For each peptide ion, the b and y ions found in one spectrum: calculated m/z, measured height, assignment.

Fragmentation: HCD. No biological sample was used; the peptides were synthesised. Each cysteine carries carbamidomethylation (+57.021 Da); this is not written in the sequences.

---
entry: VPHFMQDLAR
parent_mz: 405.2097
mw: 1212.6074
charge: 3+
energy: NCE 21
mz_array: [175.119,180.124,197.128,237.637,241.132,246.156,301.666,306.652,334.187,359.240,367.187,370.681,428.195,474.267,481.256,509.250,557.777,602.326,612.296,733.366,740.355,855.382,880.435]
intensity_array: [4.0,2.0,1.0,2.0,2.0,25.0,2.0,2.0,4.0,23.0,2.0,5.0,12.0,50.0,10.0,15.0,100.0,15.0,11.0,3.0,2.0,8.0,9.0]
label: ["y1","y3^2","b2","y4^2","b4^2","y2","y5^2","b5^2","b3","y3","y6^2","b6^2","b7^2","y4","b4","y8^2","y9^2","y5","b5","y6","b6","b7","y7"]

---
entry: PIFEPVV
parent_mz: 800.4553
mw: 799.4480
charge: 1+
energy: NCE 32
mz_array: [211.144,217.155,314.207,358.213,443.250,487.255,584.308,683.376]
intensity_array: [93.0,22.0,100.0,79.0,13.0,94.0,16.0,10.0]
label: ["b2","y2","y3","b3","y4","b4","b5","b6"]

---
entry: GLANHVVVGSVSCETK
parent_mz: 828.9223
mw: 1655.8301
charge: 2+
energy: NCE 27
mz_array: [147.113,248.160,493.252,592.320,624.266,651.330,691.389,708.351,743.870,790.457,810.366,867.388,966.456,1065.525,1164.593,1301.652,1409.684]
intensity_array: [10.0,25.0,36.0,71.0,22.0,26.0,35.0,18.0,17.0,33.0,18.0,59.0,63.0,100.0,47.0,10.0,11.0]
label: ["y1","y2","b5","b6","y5","y12^2","b7","y13^2","y14^2","b8","y7","y8","y9","y10","y11","y12","b14"]

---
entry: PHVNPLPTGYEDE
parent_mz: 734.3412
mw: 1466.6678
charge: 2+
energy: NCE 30
mz_array: [148.060,235.119,263.087,329.687,334.187,392.130,448.230,457.248,538.780,545.283,555.193,603.301,612.215,658.367,660.815,713.262,755.420,810.315,856.468,913.489,923.399,1020.452,1076.552,1205.595,1320.622]
intensity_array: [25.0,32.0,40.0,4.0,14.0,11.0,42.0,5.0,3.0,10.0,4.0,3.0,6.0,100.0,6.0,6.0,6.0,81.0,13.0,31.0,3.0,9.0,23.0,23.0,4.0]
label: ["y1","b2","y2","b6^2","b3","y3","b4","b9^2","b10^2","b5","y4","b11^2","y5","b6","b12^2","y6","b7","y7","b8","b9","y8","y9","b10","b11","b12"]

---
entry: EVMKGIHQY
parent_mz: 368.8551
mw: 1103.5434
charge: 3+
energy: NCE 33
mz_array: [104.051,182.081,229.118,273.141,310.140,373.203,438.723,447.199,462.242,545.275,560.283,617.304,745.399]
intensity_array: [100.0,27.0,3.0,1.0,9.0,11.0,6.0,31.0,1.0,2.0,1.0,25.0,12.0]
label: ["immonium M","y1","b2","b5^2","y2","y6^2","y7^2","y3","b8^2","b5","y4","y5","y6"]

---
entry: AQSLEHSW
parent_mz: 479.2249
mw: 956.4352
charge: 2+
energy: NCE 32
mz_array: [200.103,205.097,292.129,429.188,558.231,671.315,758.347]
intensity_array: [70.0,33.0,26.0,71.0,20.0,14.0,100.0]
label: ["b2","y1","y2","y3","y4","y5","y6"]

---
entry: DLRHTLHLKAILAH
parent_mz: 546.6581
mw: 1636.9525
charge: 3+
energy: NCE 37
mz_array: [156.077,227.114,229.118,312.167,326.711,340.198,385.219,437.238,451.782,453.282,493.780,508.324,522.278,524.319,557.828,593.346,623.326,627.378,649.888,652.414,706.430,736.410,741.949,765.498,873.469,986.553]
intensity_array: [100.0,16.0,4.0,3.0,2.0,7.0,4.0,18.0,4.0,3.0,6.0,7.0,3.0,9.0,6.0,16.0,6.0,1.0,6.0,10.0,3.0,22.0,4.0,4.0,10.0,4.0]
label: ["y1","y2","b2","b5^2","y6^2","y3","b3","b7^2","y8^2","y4","b8^2","y9^2","b4","y5","b9^2","b10^2","b5","y11^2","b11^2","y6","b12^2","b6","b13^2","y7","b7","b8"]

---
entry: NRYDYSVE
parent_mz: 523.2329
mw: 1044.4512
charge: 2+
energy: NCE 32
mz_array: [148.060,247.129,271.151,400.172,549.242,712.305,799.337,898.405]
intensity_array: [71.0,20.0,6.0,3.0,44.0,25.0,100.0,27.0]
label: ["y1","y2","b2","b6^2","b4","b5","b6","b7"]